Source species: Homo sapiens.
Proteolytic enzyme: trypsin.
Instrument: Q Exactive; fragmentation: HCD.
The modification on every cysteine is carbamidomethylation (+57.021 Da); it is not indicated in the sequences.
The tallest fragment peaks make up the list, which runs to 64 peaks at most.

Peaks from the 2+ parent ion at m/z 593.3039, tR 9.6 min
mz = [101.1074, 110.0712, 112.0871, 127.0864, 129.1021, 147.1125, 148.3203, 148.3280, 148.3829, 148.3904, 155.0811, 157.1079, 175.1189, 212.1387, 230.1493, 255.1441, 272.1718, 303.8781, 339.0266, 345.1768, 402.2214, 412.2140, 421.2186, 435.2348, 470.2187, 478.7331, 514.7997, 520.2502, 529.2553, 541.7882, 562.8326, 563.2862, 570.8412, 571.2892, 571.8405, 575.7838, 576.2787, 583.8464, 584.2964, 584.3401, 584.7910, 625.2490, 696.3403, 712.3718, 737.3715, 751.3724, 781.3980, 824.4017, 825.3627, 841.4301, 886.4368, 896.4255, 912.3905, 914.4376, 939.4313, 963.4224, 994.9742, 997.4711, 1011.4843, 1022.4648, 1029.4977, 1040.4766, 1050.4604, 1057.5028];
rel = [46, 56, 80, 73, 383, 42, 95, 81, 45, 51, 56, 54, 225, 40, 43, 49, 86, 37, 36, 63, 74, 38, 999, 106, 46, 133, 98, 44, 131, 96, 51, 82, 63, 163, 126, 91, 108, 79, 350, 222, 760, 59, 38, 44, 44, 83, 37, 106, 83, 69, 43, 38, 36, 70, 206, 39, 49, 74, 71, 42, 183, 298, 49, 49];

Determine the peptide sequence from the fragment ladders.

Precursor m/z = 593.3039, charge = 2+, neutral mass = 1184.593 Da.

Reading from the C-terminal end, the y series starts at water plus a proton (19.018):
y1 175.1189: +156.1011 = R
y2 272.1718: +97.0529 = P
y3 435.2348: +163.0630 = Y
y? 841.4301: +406.1953 = a gap (residues unknown)
y? 1057.5028: +216.0727 = a gap (could be D + T, or E + S, in either order)
Last y -> MH+ (whole peptide): 128.10 = K

b ladder, starting at 1.007 for a proton, read from the N-terminus:
b2 230.1493: +229.1420 = a gap (could be K + T, in either order)
b3 345.1768: +115.0275 = D
b? 751.3724: +406.1956 = a gap (residues unknown)
b? 914.4376: +163.0652 = Y
b? 1011.4843: +97.0467 = P
The gap from the last b ion to the whole peptide (MH+, less water) is 156.11, which corresponds to R

Given the precursor mass, the b ion at 230.1493 and the y ion at 1057.5028 break bonds that are 101.04 apart: T

Sequence with mass gaps: KTD(406.1956 Da)YPR.

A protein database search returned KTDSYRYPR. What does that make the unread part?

406.1956 Da is SYR, whose residues add up to 406.196.
Calculated mass 1184.594 Da; observed 1184.593 Da.

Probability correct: 0.99
Fragment ions: 421.2186 is y6^2+ | 584.7910 is precursor-NH3^2+ | 584.2964 is precursor-H2O^2+ | 1040.4766 is y8-NH3 | 175.1189 is y1 | 939.4313 is y7-NH3 | 478.7331 is y7^2+ | 529.2553 is y8^2+ | 824.4017 is y6-NH3 | 435.2348 is y3 | 272.1718 is y2 | 751.3724 is b6 | 112.0871 is imm R-NH3 | 1011.4843 is b8 | 914.4376 is b7 | 841.4301 is y6 | 345.1768 is b3 | 157.1079 is y1-H2O | 1057.5028 is y8 | 255.1441 is y2-NH3 | 470.2187 is y7-NH3^2+ | 101.1074 is a1 | 737.3715 is y5-NH3 | 520.2502 is y8-H2O^2+ | 886.4368 is a7 | 230.1493 is b2 | 212.1387 is b2-H2O | 412.2140 is y6-H2O^2+ | 896.4255 is b7-H2O